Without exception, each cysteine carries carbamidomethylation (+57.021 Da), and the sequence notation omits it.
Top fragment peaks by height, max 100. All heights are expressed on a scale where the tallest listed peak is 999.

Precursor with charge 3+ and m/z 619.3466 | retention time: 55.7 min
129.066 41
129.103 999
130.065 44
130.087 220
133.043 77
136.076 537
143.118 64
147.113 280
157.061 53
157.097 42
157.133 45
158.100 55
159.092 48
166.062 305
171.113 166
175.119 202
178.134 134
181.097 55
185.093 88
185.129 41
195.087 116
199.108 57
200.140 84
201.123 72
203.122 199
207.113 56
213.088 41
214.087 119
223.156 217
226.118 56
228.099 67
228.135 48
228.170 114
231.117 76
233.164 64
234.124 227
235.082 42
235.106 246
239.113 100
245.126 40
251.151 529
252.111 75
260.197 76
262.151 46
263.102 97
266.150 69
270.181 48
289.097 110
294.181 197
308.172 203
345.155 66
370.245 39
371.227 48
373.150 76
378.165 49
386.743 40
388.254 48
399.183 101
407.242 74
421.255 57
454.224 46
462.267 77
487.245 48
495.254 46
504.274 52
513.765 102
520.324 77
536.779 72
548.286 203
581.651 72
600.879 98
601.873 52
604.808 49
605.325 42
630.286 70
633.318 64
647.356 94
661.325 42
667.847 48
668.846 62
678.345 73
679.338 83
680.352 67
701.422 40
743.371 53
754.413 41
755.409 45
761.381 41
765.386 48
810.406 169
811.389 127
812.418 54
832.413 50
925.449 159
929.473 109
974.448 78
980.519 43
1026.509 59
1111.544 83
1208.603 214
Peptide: LHGLVKPSVDYVCQLK [0.99]
Mods: only the fixed ones
Monoisotopic mass: 1855.0026 Da
Mass error: +8.3 ppm
Explained intensity: 44%
From protein: Glutathione S-transferase LANCL1 (LANCL1, A0ABI7Z5W9)
Protein's organism: Felis catus
Observed mass: 1855.018 Da
Peak assignments:
- y1-H2O, 129.10
- y1-NH3, 130.09
- imm C(cam), 133.04
- imm Y, 136.08
- y1, 147.11
- a2, 223.16
- b2, 251.15
- y2, 260.20
- internal-GLV, 270.18
- b3, 308.17
- y3-H2O, 370.25
- y3-NH3, 371.23
- internal-VDY, 378.17
- y3, 388.25
- internal-HGLV, 407.24
- b4, 421.26
- y7-H2O²⁺, 454.22
- b5, 520.32
- y4, 548.29
- y15³⁺, 581.65
- y10²⁺, 604.81
- y5, 647.36
- y11²⁺, 668.85
- y6, 810.41
- y7, 925.45
- y9, 1111.54
- y10, 1208.60

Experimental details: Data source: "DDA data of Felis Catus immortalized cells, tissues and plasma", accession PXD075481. The sample derives from Felis catus. The sample: material: brain tissue; health: healthy. Digestion was done with trypsin. Spectra were acquired by HCD fragmentation; the instrument was Q Exactive HF.